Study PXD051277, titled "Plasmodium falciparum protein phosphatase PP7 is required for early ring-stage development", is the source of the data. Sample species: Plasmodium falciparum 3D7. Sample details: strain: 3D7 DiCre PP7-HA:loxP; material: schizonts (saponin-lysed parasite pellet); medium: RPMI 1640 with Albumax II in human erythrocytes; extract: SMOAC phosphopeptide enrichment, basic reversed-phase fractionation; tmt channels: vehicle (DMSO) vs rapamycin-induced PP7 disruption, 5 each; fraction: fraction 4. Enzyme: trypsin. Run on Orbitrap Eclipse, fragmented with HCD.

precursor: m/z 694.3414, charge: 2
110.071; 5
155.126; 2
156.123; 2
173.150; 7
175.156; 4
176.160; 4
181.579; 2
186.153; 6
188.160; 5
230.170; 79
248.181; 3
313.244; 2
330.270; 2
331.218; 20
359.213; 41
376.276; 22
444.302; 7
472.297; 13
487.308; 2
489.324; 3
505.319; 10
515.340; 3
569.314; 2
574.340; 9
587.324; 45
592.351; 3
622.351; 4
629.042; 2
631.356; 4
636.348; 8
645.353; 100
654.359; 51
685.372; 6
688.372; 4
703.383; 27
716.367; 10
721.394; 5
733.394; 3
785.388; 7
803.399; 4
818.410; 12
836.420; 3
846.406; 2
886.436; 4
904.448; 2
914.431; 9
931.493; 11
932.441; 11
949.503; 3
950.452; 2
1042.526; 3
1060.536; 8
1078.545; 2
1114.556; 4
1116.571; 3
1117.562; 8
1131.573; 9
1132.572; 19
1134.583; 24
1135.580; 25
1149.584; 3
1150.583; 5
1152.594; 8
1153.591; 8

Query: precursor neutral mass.
M = (m/z − 1.00728) × 2 = 1386.668 Da.

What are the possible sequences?
- [TMT6plex]-EIDES[Phospho]EK[TMT6plex]: 99%

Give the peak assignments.
  645.35 parent-H3PO4++
  230.17 intact tag
  587.32 b3+
  359.21 b1+
  703.38 y4-H3PO4+
  376.28 y1+
  331.22 a1+
  472.30 b2+
  818.41 y5-H3PO4+
  931.49 y6-H3PO4+
  716.37 b4+
  505.32 y2+
  574.34 y3-H3PO4+
  914.43 b6-H3PO4+
  785.39 b5-H3PO4+
  444.30 a2+
  688.37 a4+
  487.31 y2-H2O+
  569.31 b3-H2O+

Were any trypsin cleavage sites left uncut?
Missed cleavages: none.